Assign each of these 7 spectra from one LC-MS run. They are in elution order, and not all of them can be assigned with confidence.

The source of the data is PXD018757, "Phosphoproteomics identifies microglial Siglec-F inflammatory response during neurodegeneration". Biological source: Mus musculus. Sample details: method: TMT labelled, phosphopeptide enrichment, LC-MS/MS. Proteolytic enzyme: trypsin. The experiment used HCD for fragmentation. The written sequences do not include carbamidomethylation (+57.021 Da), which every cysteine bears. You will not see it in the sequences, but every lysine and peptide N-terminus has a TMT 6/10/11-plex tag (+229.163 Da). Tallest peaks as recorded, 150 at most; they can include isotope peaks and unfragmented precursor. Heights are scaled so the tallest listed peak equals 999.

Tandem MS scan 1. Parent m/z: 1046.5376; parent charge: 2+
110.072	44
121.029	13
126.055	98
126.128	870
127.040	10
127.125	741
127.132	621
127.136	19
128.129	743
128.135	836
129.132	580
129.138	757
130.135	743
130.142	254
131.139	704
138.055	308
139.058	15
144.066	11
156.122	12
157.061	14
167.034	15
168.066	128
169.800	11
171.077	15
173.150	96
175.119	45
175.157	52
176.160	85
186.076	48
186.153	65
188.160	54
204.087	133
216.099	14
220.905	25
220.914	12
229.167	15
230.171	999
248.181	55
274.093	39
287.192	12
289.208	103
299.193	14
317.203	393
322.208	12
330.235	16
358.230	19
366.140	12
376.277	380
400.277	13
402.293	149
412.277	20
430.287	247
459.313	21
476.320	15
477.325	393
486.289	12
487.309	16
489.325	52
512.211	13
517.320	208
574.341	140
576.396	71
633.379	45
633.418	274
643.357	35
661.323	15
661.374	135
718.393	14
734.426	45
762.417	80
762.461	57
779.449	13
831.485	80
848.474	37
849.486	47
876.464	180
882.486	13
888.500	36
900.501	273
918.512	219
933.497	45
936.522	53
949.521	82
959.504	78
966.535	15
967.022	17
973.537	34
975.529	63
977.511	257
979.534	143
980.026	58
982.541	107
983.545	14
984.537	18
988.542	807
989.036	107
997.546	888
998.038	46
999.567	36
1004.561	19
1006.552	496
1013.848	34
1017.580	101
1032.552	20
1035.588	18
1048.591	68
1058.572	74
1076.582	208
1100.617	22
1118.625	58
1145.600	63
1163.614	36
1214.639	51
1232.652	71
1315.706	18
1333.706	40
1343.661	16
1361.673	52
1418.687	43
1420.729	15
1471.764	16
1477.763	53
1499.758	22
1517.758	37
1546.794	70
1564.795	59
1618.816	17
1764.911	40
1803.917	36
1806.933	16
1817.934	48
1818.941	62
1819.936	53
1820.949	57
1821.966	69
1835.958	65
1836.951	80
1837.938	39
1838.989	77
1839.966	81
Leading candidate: SLSGSTNTVSS(ph)EGVTK, 70%; alternatively SLSGSTNTVS(ph)SEGVTK, 30%
The fragments leave the site open.
From protein: Syntaxin-binding protein 5-like (Stxbp5l, Q5DQR4) | Protein's organism: Mus musculus
Identified fragments for the first candidate: 376.277 y1 | 477.325 y2 | 576.396 y3 | 633.418 y4 | 762.461 y5 | 317.203 b1 | 430.287 b2 | 517.320 b3 | 574.341 b4 | 661.374 b5 | 762.417 b6 | 876.464 b7 | 977.511 b8 | 1076.582 b9 | 1163.614 b10 | 459.313 y2-18 | 831.485 y6-98 | 918.512 y7-98 | 1017.580 y8-98 | 1118.625 y9-98 | 1477.763 y13-98 | 1564.795 y14-98 | 412.277 b2-18 | 643.357 b5-18 | 959.504 b8-18 | 1058.572 b9-18 | 1145.600 b10-18 | 1361.673 b12-98 | 1517.758 b14-98 | 1618.816 b15-98 | 289.208 a1 | 402.293 a2 | 489.325 a3 | 633.379 a5 | 734.426 a6 | 848.474 a7 | 949.521 a8 | 1048.591 a9 | 997.546 p-98^2 | 216.099 int TN | 230.171 whole tag | 126.128 reporter ion | 127.125 reporter ion | 127.132 reporter ion | 127.136 reporter ion | 128.129 reporter ion | 128.135 reporter ion | 129.132 reporter ion | 129.138 reporter ion | 130.135 reporter ion | 130.142 reporter ion | 131.139 reporter ion

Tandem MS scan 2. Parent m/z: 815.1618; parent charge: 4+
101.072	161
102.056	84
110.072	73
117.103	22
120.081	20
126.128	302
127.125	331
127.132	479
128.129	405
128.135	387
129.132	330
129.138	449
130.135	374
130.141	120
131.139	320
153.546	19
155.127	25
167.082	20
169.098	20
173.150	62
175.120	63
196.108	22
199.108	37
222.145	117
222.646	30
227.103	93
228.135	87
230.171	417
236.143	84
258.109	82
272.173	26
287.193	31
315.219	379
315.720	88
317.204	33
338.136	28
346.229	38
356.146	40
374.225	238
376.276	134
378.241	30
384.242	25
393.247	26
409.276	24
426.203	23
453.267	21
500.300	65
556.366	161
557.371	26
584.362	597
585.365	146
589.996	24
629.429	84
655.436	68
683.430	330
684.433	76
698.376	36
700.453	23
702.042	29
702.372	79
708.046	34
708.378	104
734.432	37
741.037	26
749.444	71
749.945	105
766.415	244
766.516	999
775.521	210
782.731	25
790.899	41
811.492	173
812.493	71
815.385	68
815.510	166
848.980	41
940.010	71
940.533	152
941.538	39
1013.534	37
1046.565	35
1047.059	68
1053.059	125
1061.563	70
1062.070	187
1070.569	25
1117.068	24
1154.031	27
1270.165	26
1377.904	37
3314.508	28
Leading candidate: GSPIVQEPEEAS(ph)EPKEESS(ph)PRK, 85%
Molecular formula: C125[13C]12H226N31[15N]3O52P2 | Precursor mass error: +9.4 ppm | From protein: Ankyrin-2 (Ank2, Q8C8R3) | Protein's organism: Mus musculus | Residues whose order the peaks leave open: P3-I4, P8-S19, P20-R21
Identified fragments: 376.276 y1 | 629.429 y3 | 315.219 y3^2 | 287.193 b1 | 374.225 b2 | 584.362 b4 | 683.430 b5 | 811.492 b6 | 940.533 b7 | 393.247 y5-98^2 | 749.444 y9-98^2 | 453.267 b3-18 | 346.229 a2 | 556.366 a4 | 655.436 a5 | 338.136 int EPE-18 | 356.146 int EPE | 101.072 Q immonium | 102.056 E immonium | 230.171 whole tag | 126.128 reporter ion | 127.125 reporter ion | 127.132 reporter ion | 128.129 reporter ion | 128.135 reporter ion | 129.132 reporter ion | 129.138 reporter ion | 130.135 reporter ion | 130.141 reporter ion | 131.139 reporter ion | 315.720 y3^2+i | 557.371 a4+i | 585.365 b4+i | 684.433 b5+i | 749.945 y9-98^2+i | 812.493 b6+i | 941.538 b7+i

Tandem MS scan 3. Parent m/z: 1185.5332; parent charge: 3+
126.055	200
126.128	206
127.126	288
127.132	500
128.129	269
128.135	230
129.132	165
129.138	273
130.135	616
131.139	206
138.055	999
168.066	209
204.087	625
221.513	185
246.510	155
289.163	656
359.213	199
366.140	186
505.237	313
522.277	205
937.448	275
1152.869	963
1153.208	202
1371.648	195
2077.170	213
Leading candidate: EYVSNDATQSDDEEKLQS(ph)QQTDTDGGR, 15%; alternatively EYVSNDATQS(ph)DDEEKLQSQQTDTDGGR, 15%; alternatively EYVSNDAT(ph)QSDDEEKLQSQQTDTDGGR, 15%; alternatively EYVSNDATQSDDEEKLQSQQT(ph)DTDGGR, 10%
The fragments leave the site open.
Identified fragments for the first candidate: 289.163 y3 | 505.237 y5 | 359.213 b1 | 522.277 b2 | 937.448 b6 | 1152.869 p-98^3 | 126.128 reporter ion | 127.126 reporter ion | 127.132 reporter ion | 128.129 reporter ion | 128.135 reporter ion | 129.132 reporter ion | 129.138 reporter ion | 130.135 reporter ion | 131.139 reporter ion | 1153.208 p-98^3+i

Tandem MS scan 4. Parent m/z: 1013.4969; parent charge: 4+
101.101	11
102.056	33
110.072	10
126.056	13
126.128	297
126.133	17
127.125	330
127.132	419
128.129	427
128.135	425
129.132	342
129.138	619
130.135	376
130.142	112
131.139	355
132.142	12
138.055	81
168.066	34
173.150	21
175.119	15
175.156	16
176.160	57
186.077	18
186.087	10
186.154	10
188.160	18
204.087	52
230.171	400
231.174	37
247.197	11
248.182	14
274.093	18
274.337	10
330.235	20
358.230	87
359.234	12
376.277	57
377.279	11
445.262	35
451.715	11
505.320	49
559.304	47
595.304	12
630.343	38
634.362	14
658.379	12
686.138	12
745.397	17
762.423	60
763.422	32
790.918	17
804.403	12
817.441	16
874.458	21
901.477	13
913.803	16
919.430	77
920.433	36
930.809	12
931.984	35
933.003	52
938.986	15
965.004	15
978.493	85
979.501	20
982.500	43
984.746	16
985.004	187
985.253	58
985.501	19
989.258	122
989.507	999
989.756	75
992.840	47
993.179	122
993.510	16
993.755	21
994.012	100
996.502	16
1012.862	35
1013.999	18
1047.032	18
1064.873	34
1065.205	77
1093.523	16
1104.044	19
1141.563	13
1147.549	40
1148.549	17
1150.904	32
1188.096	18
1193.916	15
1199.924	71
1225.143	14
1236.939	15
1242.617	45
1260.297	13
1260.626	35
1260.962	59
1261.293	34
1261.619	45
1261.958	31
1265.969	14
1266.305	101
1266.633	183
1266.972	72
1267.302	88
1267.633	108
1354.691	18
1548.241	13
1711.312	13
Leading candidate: QSNASSDVEVEEKETNVS(ph)KEDTDQEEK, 85%; alternatively QSNASSDVEVEEKET(ph)NVSKEDTDQEEK, 15%
The fragments leave the site open.
Molecular formula: C153[13C]16H277N38[15N]4O69P | Precursor mass error: -0.7 ppm | From protein: PC4 and SFRS1-interacting protein (Psip1, Q99JF8) | Protein's organism: Mus musculus | Residues whose order the peaks leave open: V8-E9, V10-E20, T22-D23
Identified fragments for the first candidate: 376.277 y1 | 505.320 y2 | 634.362 y3 | 762.423 y4 | 978.493 y6 | 1093.523 y7 | 1711.312 y23^2 | 358.230 b1 | 445.262 b2 | 559.304 b3 | 630.343 b4 | 804.403 b6 | 919.430 b7 | 1147.549 b9 | 745.397 y4-17 | 874.458 y11-98^2 | 330.235 a1 | 102.056 E immonium | 230.171 whole tag | 126.128 reporter ion | 126.133 reporter ion | 127.125 reporter ion | 127.132 reporter ion | 128.129 reporter ion | 128.135 reporter ion | 129.132 reporter ion | 129.138 reporter ion | 130.135 reporter ion | 130.142 reporter ion | 131.139 reporter ion | 132.142 reporter ion+i | 231.174 whole tag+i | 359.234 b1+i | 377.279 y1+i | 763.422 y4+i | 920.433 b7+i | 979.501 y6+i | 1148.549 b9+i

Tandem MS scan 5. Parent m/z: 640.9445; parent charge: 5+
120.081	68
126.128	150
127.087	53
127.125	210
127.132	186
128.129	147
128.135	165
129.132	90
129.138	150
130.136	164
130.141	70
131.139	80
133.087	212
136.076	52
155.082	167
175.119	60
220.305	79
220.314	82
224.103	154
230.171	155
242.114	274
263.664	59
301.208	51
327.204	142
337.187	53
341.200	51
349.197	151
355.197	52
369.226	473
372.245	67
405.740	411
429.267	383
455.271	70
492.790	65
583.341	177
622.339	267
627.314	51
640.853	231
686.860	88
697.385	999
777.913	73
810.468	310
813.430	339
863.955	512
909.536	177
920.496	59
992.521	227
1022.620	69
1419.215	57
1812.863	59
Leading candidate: AAGPGNLVLPGSLTAS(ph)LECVKEEPPR, 98%
Molecular formula: C131[13C]8H233N34[15N]2O45PS | Precursor mass error: +4.5 ppm | From protein: APC membrane recruitment protein 2 (Amer2, Q8CCJ4) | Protein's organism: Mus musculus | Residues whose order the peaks leave open: P4-G5, P10-L17, C19-V20
Identified fragments: 175.119 y1 | 369.226 y3 | 627.314 y5 | 492.790 y6^2 | 622.339 y8^2 | 686.860 y9^2 | 301.208 b1 | 372.245 b2 | 429.267 b3 | 583.341 b5 | 697.385 b6 | 810.468 b7 | 909.536 b8 | 1022.620 b9 | 777.913 y11-98^2 | 813.430 y12-98^2 | 863.955 y13-98^2 | 920.496 y14-98^2 | 992.521 y16-98^2 | 127.087 int GP-28 | 155.082 int GP | 224.103 int PGS-18 | 242.114 int PGS | 327.204 int NLV | 355.197 int LPGS | 230.171 whole tag | 126.128 reporter ion | 127.125 reporter ion | 127.132 reporter ion | 128.129 reporter ion | 128.135 reporter ion | 129.132 reporter ion | 129.138 reporter ion | 130.136 reporter ion | 130.141 reporter ion | 131.139 reporter ion

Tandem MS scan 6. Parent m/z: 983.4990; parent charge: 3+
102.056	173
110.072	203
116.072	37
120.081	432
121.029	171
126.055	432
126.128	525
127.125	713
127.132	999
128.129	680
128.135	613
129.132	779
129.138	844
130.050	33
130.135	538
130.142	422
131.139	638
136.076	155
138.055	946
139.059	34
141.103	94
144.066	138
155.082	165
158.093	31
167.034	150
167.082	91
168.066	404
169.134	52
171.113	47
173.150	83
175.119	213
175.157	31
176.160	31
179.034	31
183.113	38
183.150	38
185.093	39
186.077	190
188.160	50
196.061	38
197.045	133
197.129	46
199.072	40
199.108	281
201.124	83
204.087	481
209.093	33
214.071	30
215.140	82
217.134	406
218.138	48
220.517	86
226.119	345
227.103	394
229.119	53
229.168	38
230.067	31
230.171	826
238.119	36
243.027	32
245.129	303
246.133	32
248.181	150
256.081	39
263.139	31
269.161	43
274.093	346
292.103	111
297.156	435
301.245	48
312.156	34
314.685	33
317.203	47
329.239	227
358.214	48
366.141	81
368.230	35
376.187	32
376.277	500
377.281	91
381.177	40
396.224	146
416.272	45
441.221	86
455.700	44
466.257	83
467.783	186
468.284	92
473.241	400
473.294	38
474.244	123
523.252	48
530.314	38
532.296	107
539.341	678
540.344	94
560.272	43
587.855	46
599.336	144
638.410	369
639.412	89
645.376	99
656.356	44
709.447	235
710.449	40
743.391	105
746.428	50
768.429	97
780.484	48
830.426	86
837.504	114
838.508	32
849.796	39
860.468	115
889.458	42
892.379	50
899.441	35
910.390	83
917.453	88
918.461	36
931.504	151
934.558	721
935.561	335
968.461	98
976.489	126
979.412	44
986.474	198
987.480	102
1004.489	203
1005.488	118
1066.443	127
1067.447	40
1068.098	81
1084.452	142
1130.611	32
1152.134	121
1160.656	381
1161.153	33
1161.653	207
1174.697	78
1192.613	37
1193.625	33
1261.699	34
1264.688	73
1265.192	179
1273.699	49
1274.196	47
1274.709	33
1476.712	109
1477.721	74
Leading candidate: VSGGS(ph)GSSSSPFLDLTPEPGAAVYK, 80%; alternatively VSGGSGS(ph)SSSPFLDLTPEPGAAVYK, 15%
The fragments leave the site open.
From protein: PH and SEC7 domain-containing protein 1 (Psd, Q5DTT2) | Protein's organism: Mus musculus
Identified fragments for the first candidate: 376.277 y1 | 539.341 y2 | 638.410 y3 | 709.447 y4 | 780.484 y5 | 837.504 y6 | 934.558 y7 | 467.783 y7^2 | 1160.656 y9 | 1261.699 y10 | 329.239 b1 | 416.272 b2 | 473.294 b3 | 530.314 b4 | 599.336 b5-98 | 656.356 b6-98 | 743.391 b7-98 | 830.426 b8-98 | 910.390 b8-18 | 917.453 b9-98 | 1004.489 b10-98 | 1084.452 b10-18 | 1476.712 b14-98 | 301.245 a1 | 226.119 int PGA | 297.156 int PGAA | 358.214 int PFL | 376.187 int FLD | 381.177 int PEPG | 396.224 int PGAAV | 473.241 int PFLD | 523.252 int PEPGAA | 102.056 E immonium | 120.081 F immonium | 136.076 Y immonium | 230.171 whole tag | 126.128 reporter ion | 127.125 reporter ion | 127.132 reporter ion | 128.129 reporter ion | 128.135 reporter ion | 129.132 reporter ion | 129.138 reporter ion | 130.135 reporter ion | 130.142 reporter ion | 131.139 reporter ion | 377.281 y1+i | 468.284 y7^2+i | 474.244 int PFLD+i | 540.344 y2+i | 639.412 y3+i | 710.449 y4+i | 838.508 y6+i | 918.461 b9-98+i | 935.561 y7+i | 1005.488 b10-98+i | 1161.653 y9+i | 1477.721 b14-98+i

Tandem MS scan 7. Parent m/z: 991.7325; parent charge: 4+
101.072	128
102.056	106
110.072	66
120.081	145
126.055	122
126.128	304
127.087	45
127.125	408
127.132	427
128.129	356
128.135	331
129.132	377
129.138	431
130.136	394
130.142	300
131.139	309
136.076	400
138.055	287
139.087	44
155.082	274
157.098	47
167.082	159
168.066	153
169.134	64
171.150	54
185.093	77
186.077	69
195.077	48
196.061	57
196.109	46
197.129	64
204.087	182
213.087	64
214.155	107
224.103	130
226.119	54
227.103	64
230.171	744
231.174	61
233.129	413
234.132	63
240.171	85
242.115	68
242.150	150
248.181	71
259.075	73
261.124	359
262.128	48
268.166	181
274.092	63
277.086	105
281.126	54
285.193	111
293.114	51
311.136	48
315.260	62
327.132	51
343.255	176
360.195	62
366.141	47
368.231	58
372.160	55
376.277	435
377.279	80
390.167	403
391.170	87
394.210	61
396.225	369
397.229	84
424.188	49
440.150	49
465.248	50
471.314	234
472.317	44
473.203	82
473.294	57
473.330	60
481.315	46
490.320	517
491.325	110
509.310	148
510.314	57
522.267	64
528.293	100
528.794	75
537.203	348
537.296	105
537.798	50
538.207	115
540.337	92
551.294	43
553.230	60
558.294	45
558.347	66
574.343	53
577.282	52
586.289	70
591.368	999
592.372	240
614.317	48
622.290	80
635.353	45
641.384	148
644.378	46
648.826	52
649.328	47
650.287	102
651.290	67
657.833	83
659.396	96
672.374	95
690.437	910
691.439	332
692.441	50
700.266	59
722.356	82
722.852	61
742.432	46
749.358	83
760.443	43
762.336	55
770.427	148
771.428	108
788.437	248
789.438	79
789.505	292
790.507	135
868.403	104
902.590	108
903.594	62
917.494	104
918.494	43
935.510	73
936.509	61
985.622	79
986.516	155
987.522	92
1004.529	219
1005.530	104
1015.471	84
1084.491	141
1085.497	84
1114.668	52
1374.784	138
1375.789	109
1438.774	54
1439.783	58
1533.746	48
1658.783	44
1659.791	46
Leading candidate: LQSTEFS(ph)PSGSEAGS(ph)PGLQIYPYEM(ox)LVVTNK, 40%; alternatively LQSTEFS(ph)PS(ph)GSEAGSPGLQIYPYEM(ox)LVVTNK, 15%; alternatively LQSTEFS(ph)PSGS(ph)EAGSPGLQIYPYEM(ox)LVVTNK, 15%; alternatively LQSTEFS(ph)PSGSEAGSPGLQIY(ph)PYEM(ox)LVVTNK, 5%
The fragments leave the site open.
Identified fragments for the first candidate: 376.277 y1 | 490.320 y2 | 591.368 y3 | 690.437 y4 | 789.505 y5 | 902.590 y6 | 1438.774 y10 | 343.255 b1 | 471.314 b2 | 558.347 b3 | 659.396 b4 | 788.437 b5 | 935.510 b6 | 473.294 y2-17 | 574.343 y3-17 | 985.622 y7-64 | 1114.668 y8-64 | 1374.784 y10-64 | 540.337 b3-18 | 641.384 b4-18 | 770.427 b5-18 | 917.494 b6-18 | 1004.529 b7-98 | 1084.491 b7-18 | 315.260 a1 | 760.443 a5 | 224.103 int PSG-18 | 242.115 int PSG | 268.166 int PGL | 360.195 int M(ox)LV | 372.160 int PYE-18 | 390.167 int PYE | 396.225 int PGLQ | 424.188 int YPY | 440.150 int YEM(ox) | 509.310 int PGLQI | 537.203 int PYEM(ox) | 553.230 int YPYE | 650.287 int PYEM(ox)L | 672.374 int PGLQIY | 749.358 int PYEM(ox)LV | 101.072 Q immonium | 102.056 E immonium | 120.081 F immonium | 136.076 Y immonium | 230.171 whole tag | 126.128 reporter ion | 127.125 reporter ion | 127.132 reporter ion | 128.129 reporter ion | 128.135 reporter ion | 129.132 reporter ion | 129.138 reporter ion | 130.136 reporter ion | 130.142 reporter ion | 131.139 reporter ion | 231.174 whole tag+i | 377.279 y1+i | 391.170 int PYE+i | 397.229 int PGLQ+i | 472.317 b2+i | 491.325 y2+i | 510.314 int PGLQI+i | 538.207 int PYEM(ox)+i | 592.372 y3+i | 651.290 int PYEM(ox)L+i | 691.439 y4+i | 692.441 y4+2i | 771.428 b5-18+i | 789.438 b5+i | 790.507 y5+i | 903.594 y6+i | 918.494 b6-18+i | 936.509 b6+i | 1005.530 b7-98+i | 1085.497 b7-18+i | 1375.789 y10-64+i | 1439.783 y10+i